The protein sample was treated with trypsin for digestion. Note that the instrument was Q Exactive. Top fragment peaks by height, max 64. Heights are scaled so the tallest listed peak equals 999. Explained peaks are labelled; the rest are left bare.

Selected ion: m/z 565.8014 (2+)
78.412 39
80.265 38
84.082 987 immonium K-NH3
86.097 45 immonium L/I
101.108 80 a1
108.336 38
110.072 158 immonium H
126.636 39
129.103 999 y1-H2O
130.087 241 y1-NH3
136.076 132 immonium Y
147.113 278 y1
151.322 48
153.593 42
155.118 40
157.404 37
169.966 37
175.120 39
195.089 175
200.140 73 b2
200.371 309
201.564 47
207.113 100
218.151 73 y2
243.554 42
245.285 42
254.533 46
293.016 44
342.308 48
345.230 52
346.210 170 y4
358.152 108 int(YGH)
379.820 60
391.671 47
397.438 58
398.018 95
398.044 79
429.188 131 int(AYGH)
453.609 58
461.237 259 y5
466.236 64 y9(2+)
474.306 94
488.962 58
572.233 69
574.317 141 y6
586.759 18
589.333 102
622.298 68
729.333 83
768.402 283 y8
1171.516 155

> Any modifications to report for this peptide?
Nope.

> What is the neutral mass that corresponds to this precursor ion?
1129.588 Da, i.e. (m/z − 1.00728) × 2.

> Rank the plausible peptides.
KAYGHIDAGAK [0.99]

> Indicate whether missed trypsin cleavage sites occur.
Cleavage did not occur after K1; the total is 1.